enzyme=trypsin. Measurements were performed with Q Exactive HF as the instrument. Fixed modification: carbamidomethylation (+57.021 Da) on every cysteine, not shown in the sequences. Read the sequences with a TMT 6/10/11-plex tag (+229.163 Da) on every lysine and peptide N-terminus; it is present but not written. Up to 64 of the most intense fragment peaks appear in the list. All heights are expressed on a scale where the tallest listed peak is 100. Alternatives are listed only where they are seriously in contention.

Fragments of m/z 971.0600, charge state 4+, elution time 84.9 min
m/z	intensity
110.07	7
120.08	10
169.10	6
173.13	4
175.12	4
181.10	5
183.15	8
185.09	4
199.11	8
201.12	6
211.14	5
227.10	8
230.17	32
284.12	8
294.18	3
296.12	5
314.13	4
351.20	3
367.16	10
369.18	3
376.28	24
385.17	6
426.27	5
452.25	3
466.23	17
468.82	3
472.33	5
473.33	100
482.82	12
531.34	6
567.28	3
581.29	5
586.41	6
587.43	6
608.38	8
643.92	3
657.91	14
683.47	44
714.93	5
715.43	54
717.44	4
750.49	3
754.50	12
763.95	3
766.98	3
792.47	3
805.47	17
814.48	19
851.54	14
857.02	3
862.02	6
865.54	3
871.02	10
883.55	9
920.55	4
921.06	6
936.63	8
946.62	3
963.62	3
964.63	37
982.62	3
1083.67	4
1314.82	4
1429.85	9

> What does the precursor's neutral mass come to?
The m/z less the proton mass (1.00728), all multiplied by 4, is 3880.211 Da.

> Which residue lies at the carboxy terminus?
Lysine, i.e. K.

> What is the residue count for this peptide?
Peptide length = 31 residues.

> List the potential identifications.
KYTLPPGVDPTLVSSSLSPEGTLTVEAPLPK [firm, 99%]

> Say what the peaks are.
y1 = 376.28; y2 = 473.33; y3 = 586.41; y4 = 683.47; y5 = 754.50; y6 = 883.55; y7 = 982.62; y8 = 1083.67; b1 = 587.43; b2 = 750.49; b3 = 851.54; b3++ = 426.27; b4 = 964.63; b4++ = 482.82; b5++ = 531.34; b7++ = 608.38; b8 = 1314.82; b8++ = 657.91; b9 = 1429.85; b9++ = 715.43; b10++ = 763.95; b11++ = 814.48; b12++ = 871.02; b13++ = 920.55; y6-H2O = 865.54; b4-H2O = 946.62; b11-H2O++ = 805.47; b12-H2O++ = 862.02; a4 = 936.63; int AP = 169.10; int SL-CO = 173.13; int PT-H2O = 181.10; int LP-CO = 183.15; int SP = 185.09; int PT = 199.11; int SL = 201.12; int LP = 211.14; int PE = 227.10; int PEG = 284.12; int DPT-H2O = 296.12; int DPT = 314.13; int PPGV = 351.20; int PGVD = 369.18; int PEGT = 385.17; int PPGVD = 466.23; int PGVDPT = 567.28; whole tag = 230.17; b13++ 13C = 921.06